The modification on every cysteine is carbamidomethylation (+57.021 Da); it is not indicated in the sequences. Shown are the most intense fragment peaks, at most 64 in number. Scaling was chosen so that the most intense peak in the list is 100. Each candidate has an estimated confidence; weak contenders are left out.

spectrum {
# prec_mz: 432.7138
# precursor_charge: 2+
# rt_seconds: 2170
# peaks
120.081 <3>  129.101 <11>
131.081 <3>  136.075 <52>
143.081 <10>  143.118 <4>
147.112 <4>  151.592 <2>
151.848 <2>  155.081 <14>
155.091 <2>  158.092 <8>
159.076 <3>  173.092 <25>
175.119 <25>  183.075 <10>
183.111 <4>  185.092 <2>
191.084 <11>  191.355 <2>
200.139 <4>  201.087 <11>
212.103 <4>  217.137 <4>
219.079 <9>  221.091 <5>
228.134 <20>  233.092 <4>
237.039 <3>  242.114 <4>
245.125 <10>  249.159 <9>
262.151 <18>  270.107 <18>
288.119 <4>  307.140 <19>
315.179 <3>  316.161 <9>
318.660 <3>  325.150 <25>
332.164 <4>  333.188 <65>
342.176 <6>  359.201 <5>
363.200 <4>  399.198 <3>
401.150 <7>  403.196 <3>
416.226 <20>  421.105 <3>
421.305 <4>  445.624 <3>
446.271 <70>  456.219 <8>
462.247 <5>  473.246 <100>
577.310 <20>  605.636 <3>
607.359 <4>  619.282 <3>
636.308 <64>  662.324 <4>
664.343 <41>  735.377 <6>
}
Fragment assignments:
  175.12 y1 +R
  262.15 y2 +S
  333.19 y3 +A
  446.27 y4 +L
  577.31 y5 +M
  664.34 y6 +S
  735.38 y7 +A
  201.09 b2 +EA
  288.12 b3 +S
  158.09 y1-NH3
  245.13 y2-NH3
  315.18 y3-H2O
  316.16 y3-NH3
  183.08 b2-H2O
  270.11 b3-H2O
  401.15 b4-H2O
  173.09 a2
  131.08 AS-CO internal
  159.08 AS internal
  191.08 SM-CO internal
  219.08 SM internal
  332.16 SML internal
Peptide matches:
- EASMLASR (firm)
Modifications: none
Chemical formula: C34H61N11O13S
Error: -4.7 ppm
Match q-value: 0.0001

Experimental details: The protease used was trypsin. Data were collected with HCD fragmentation on Q Exactive.